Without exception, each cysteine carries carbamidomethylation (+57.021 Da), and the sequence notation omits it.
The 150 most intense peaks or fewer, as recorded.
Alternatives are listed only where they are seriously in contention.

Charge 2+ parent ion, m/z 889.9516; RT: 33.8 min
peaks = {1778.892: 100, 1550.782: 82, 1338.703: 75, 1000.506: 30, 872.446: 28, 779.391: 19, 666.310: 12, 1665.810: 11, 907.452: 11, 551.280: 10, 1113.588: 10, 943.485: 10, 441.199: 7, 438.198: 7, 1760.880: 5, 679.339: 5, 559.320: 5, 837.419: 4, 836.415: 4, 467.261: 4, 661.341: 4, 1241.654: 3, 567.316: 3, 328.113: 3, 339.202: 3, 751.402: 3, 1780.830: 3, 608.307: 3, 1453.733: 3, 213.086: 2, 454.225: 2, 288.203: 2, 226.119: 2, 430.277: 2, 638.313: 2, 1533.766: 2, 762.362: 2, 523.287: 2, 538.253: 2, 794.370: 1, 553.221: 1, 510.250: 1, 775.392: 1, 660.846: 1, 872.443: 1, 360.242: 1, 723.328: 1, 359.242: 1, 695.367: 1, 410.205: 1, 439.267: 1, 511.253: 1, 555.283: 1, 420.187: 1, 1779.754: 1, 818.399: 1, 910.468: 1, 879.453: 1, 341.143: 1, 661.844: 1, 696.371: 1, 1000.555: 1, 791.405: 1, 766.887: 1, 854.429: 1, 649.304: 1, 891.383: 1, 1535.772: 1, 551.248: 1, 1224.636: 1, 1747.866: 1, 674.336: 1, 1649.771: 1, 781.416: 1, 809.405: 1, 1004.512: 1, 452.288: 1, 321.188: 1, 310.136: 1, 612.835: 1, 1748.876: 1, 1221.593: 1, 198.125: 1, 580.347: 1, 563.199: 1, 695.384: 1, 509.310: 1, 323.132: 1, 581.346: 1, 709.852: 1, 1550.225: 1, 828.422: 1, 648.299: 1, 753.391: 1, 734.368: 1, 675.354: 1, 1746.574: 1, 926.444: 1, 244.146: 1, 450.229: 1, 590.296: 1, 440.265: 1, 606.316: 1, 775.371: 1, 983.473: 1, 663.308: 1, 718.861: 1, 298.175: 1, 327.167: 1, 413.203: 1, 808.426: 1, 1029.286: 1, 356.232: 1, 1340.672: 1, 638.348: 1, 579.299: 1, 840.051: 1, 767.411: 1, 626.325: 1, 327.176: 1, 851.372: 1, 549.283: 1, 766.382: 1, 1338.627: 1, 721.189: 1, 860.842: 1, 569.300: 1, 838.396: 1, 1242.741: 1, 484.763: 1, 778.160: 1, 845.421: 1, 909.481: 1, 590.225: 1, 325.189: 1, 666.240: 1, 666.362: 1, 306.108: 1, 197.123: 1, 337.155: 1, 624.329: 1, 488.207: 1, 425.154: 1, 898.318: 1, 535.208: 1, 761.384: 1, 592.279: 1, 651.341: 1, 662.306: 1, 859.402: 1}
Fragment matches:
- 288.203: y2 +IR
- 359.242: y3 +A
- 430.277: y4 +A
- 559.320: y5 +E
- 775.392: y7 +TD
- 872.446: y8 +P
- 943.485: y9 +A
- 1000.506: y10 +G
- 1113.588: y11 +L
- 1241.654: y12 +Q
- 1338.703: y13 +P
- 1453.733: y14 +D
- 1550.782: y15 +P
- 1665.810: y16 +D
- 441.199: b4
- 538.253: b5 +P
- 666.310: b6 +Q
- 779.391: b7 +L
- 836.415: b8 +G
- 907.452: b9 +A
- 1004.512: b10 +P
- 854.429: y8-H2O
- 983.473: y10-NH3
- 660.846: y13-H2O²⁺
- 661.341: y13-NH3²⁺
- 718.861: y14-NH3²⁺
- 1533.766: y15-NH3
- 766.887: y15-H2O²⁺
- 648.299: b6-H2O
- 761.384: b7-H2O
- 762.362: b7-NH3
- 818.399: b8-H2O
- 298.175: a3
- 413.203: a4
- 638.313: a6
- 751.402: a7
- 808.426: a8
- 879.453: a9
- 1778.892: prec
- 198.125: int PQ-CO
- 213.086: int DP
- 226.119: int PQ
- 327.167: int GAPT
- 328.113: int DPD
- 339.202: int PQL
- 341.143: int DPQ
- 438.198: int PDPQ
- 467.261: int PQLGA
- 551.280: int PDPQL
- 608.307: int PDPQLG
- 661.844: y13-NH3²⁺ M+1
- 837.419: b8 M+1
Leading candidate: IDPDPQLGAPTDEAAIR
Reliability: 0.99
Competing matches: none
PTMs: none
Theoretical neutral mass: 1777.8846 Da
Mass error: +2.2 ppm
Intensity explained: 87%
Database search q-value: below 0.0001
From protein: Metal-dependent hydrolase (CCNA_02012, A0A0H3C8R5)
Position in protein: 171-187
Residues whose order the peaks leave open: T11-D12, I16-R17

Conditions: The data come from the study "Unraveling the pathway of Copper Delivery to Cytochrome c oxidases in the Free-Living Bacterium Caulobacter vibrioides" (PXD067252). The origin of the sample is Caulobacter vibrioides NA1000. Experimental condition: strain: NA1000; material: whole cells. The protease here was trypsin. Acquired on timsTOF Pro.